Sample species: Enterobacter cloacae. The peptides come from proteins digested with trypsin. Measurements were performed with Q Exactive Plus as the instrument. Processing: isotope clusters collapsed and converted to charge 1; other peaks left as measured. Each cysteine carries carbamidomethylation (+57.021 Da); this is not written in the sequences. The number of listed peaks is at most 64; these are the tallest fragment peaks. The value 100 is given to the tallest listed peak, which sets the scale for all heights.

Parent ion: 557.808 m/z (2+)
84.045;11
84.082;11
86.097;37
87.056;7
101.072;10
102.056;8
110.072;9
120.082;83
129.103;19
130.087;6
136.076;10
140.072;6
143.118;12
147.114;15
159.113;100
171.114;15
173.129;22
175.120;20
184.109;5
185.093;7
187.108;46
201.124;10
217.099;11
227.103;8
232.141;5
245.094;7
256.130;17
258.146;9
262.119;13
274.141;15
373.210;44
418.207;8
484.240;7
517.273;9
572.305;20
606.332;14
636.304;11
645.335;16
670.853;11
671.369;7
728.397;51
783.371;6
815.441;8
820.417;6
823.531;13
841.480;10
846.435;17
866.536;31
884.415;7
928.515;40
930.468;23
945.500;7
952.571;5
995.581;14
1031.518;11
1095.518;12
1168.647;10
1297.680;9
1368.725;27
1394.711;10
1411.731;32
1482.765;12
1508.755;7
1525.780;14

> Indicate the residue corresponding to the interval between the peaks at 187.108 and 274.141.
Difference 87.033, in line with serine (S) (residue mass 87.032).

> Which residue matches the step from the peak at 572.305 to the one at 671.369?
For a gap of 99.064, the match is valine (V), with residue mass 99.068.

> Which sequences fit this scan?
- SVSLGVAQPEK - 0.99

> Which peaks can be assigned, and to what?
84.045 is imm. E-18, 84.082 is imm. K-17, 86.097 is imm. L/I, 101.072 is imm. Q, 102.056 is imm. E, 129.103 is y1-18, 130.087 is y1-17, 147.114 is y1, 159.113 is a2, 187.108 is b2, 256.130 is b3-18, 258.146 is y2-18, 274.141 is b3, 373.210 is y3, 484.240 is y4-17, 572.305 is y5, 671.369 is y6, 728.397 is y7, 841.480 is y8, 928.515 is y9

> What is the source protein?
Oxidative stress defense protein (EGK68_15900, A0A427KIW0), residues 142 to 152; number of other genes with the same peptide: 9.

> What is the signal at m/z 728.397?
The peak at m/z 728.397 is the ion y7, which here means the last 7 residues (GVAQPEK), charge 1+.

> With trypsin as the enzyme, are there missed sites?
No.

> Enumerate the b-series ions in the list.
b2 and b3.